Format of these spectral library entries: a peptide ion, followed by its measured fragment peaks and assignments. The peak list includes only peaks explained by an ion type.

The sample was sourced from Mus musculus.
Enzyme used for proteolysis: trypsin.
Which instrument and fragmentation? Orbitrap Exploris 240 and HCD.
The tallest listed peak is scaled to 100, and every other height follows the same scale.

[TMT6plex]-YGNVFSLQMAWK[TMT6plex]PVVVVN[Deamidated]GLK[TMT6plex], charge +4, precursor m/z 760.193
mz=120.081 int=75.2 imm. F
mz=136.076 int=96.3 imm. Y
mz=159.091 int=18.1 imm. W
mz=169.134 int=8.8 PV-CO internal
mz=173.128 int=10.8 SL-CO internal
mz=197.128 int=15.2 PV internal
mz=201.123 int=19.3 SL internal
mz=230.170 int=100.0 intact tag
mz=242.150 int=10.1 LQ internal
mz=296.197 int=9.4 PVV internal
mz=376.275 int=70.7 y1+
mz=489.360 int=21.2 y2+
mz=544.344 int=8.7 WK[TMT6plex] internal
mz=546.381 int=58.0 y3+
mz=564.298 int=28.0 b3+
mz=615.379 int=15.5 AWK[TMT6plex] internal
mz=635.371 int=9.9 a4+
mz=661.408 int=82.3 y4+
mz=663.366 int=50.5 b4+
mz=746.422 int=9.4 MAWK[TMT6plex] internal
mz=810.435 int=27.0 b5+
mz=859.544 int=9.3 y6+
mz=879.455 int=32.2 b6-H2O+
mz=885.059 int=14.5 y12++
mz=897.467 int=41.2 b6+
mz=942.513 int=18.8 b12++
mz=1010.554 int=14.8 b7+
mz=1090.111 int=12.5 b15++
mz=1138.611 int=16.5 b8+
mz=1154.737 int=17.7 y9+
Conf.: 99%

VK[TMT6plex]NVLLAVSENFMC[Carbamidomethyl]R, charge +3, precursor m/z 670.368
mz=120.081 int=89.0 imm. F
mz=175.119 int=21.1 y1+
mz=230.170 int=100.0 intact tag
mz=286.191 int=27.8 b3++
mz=318.123 int=14.7 y2-NH3+
mz=457.333 int=31.4 b2+
mz=466.189 int=12.6 y3+
mz=571.376 int=90.8 b3+
mz=613.258 int=10.5 y4+
mz=684.460 int=13.4 K[TMT6plex]NVL internal
mz=727.300 int=30.2 y5+
mz=783.527 int=25.1 b5+
mz=856.343 int=21.5 y6+
mz=943.375 int=75.4 y7+
mz=1042.443 int=42.6 y8+
mz=1113.480 int=49.5 y9+
mz=1226.565 int=36.4 y10+
mz=1339.647 int=11.9 y11+
Conf.: 99%

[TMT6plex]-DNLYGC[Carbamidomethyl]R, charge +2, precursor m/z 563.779
mz=112.087 int=16.1 imm. R-NH3
mz=133.043 int=25.5 imm. C(cam)
mz=136.076 int=52.2 imm. Y
mz=157.108 int=5.4 y1-H2O+
mz=158.092 int=26.1 y1-NH3+
mz=175.119 int=58.2 y1+
mz=200.140 int=3.8 NL-CO internal
mz=218.060 int=12.4 GC[Carbamidomethyl] internal
mz=228.134 int=3.7 NL internal
mz=230.170 int=37.2 intact tag
mz=318.123 int=24.2 y2-NH3+
mz=335.149 int=7.5 y2+
mz=345.197 int=36.5 b1+
mz=375.144 int=23.1 y3-NH3+
mz=381.122 int=4.1 YGC[Carbamidomethyl] internal
mz=391.198 int=5.7 NLY internal
mz=392.171 int=10.7 y3+
mz=431.245 int=11.6 a2+
mz=459.240 int=59.3 b2+
mz=538.207 int=16.6 y4-NH3+
mz=544.329 int=45.6 a3+
mz=554.773 int=8.8 prec-H2O++
mz=555.234 int=16.5 y4+
mz=555.267 int=8.7 prec-NH3++
mz=572.324 int=100.0 b3+
mz=651.291 int=5.5 y5-NH3+
mz=668.318 int=13.6 y5+
mz=707.391 int=25.0 a4+
mz=735.387 int=42.4 b4+
mz=764.414 int=6.3 a5+
mz=765.335 int=10.7 y6-NH3+
mz=782.360 int=91.7 y6+
mz=792.407 int=45.6 b5+
mz=924.443 int=14.0 a6+
mz=952.437 int=4.4 b6+
Conf.: 99%